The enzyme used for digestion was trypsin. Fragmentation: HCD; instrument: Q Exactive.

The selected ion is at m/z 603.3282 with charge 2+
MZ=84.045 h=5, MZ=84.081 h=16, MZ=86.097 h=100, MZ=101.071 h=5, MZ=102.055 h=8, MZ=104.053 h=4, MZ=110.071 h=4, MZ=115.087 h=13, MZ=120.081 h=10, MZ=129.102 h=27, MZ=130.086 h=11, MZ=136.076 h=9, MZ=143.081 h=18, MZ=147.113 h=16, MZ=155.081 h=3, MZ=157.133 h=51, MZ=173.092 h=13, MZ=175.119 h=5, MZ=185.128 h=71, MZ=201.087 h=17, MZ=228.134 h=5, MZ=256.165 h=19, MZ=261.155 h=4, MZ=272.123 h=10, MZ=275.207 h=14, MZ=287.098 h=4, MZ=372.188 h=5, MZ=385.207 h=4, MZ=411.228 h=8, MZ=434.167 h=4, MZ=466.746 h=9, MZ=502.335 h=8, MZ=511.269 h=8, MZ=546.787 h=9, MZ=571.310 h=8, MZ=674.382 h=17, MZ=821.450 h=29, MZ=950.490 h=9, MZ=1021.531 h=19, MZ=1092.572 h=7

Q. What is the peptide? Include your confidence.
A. IAAEFGDNIKK (prob. 0.99)

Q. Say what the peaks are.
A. 147.113 y1+ +K | 275.207 y2+ +K | 502.335 y4+ +NI | 674.382 y6+ +GD | 821.450 y7+ +F | 411.228 y7++ | 950.490 y8+ +E | 1021.531 y9+ +A | 511.269 y9++ | 1092.572 y10+ +A | 546.787 y10++ | 185.128 b2+ +IA | 256.165 b3+ +A | 385.207 b4+ +E | 129.102 y1-H2O+ | 130.086 y1-NH3+ | 466.746 y8-H2O++ | 157.133 a2+ | 115.087 internal AA-CO | 143.081 internal AA | 173.092 internal AE-CO | 201.087 internal AE | 228.134 internal NI | 272.123 internal AAE | 287.098 internal GDN | 434.167 internal FGDN | 84.045 E-H2O immonium | 84.081 K-NH3 immonium | 86.097 L/I immonium | 102.055 E immonium | 120.081 F immonium

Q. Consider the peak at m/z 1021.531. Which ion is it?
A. Peak m/z 1021.531 -> y9+: the last 9 residues (AEFGDNIKK), charge 1+.

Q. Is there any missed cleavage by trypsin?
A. 1; cleavage was missed after K10.

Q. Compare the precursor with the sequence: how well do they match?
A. That is an error of -2.8 ppm, since the calculated m/z is 603.3299.